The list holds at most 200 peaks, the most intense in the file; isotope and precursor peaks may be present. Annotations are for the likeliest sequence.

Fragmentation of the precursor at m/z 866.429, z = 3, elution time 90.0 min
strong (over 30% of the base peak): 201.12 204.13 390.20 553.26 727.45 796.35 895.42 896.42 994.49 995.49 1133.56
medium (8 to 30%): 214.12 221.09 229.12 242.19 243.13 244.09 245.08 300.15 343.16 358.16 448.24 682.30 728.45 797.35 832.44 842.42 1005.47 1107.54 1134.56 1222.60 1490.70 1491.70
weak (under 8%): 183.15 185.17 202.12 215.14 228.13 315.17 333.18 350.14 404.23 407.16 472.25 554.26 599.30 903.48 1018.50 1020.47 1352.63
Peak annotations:
201.12  internal LD-CO
202.12  internal LD-CO+i
204.13  y2
214.12  internal VN
215.14  internal LE-CO
221.09  internal YG
229.12  internal LD
242.19  b2
243.13  internal LE
244.09  internal NE
245.08  internal DE
315.17  y3-H2O
333.18  y3
343.16  internal VNE
350.14  internal EYG
358.16  internal LED
390.20  y4
407.16  internal NEY
553.26  y5
554.26  y5+i
682.30  y6
796.35  y7
797.35  y7+i
842.42  b7
895.42  y8
896.42  y8+i
994.49  y9
995.49  y9+i
1133.56  b10
1134.56  b10+i
1222.60  y11
1490.70  b13
1491.70  b13+i
Candidates, best first:
1. IKLDDEQYGALEDLVVNEYGEGK (prob. 0.99)
Bonds covered: 13 of 22
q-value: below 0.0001
Neutral mass: 2596.265 Da
Residues the ladder does not order: I1-K2, L3-Q7, Y8-A10, L11-E12, G22-K23

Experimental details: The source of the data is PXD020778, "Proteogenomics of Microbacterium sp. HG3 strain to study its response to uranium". The material is from Microbacterium sp. Digestion protease: trypsin. Instrument used: Q Exactive HF.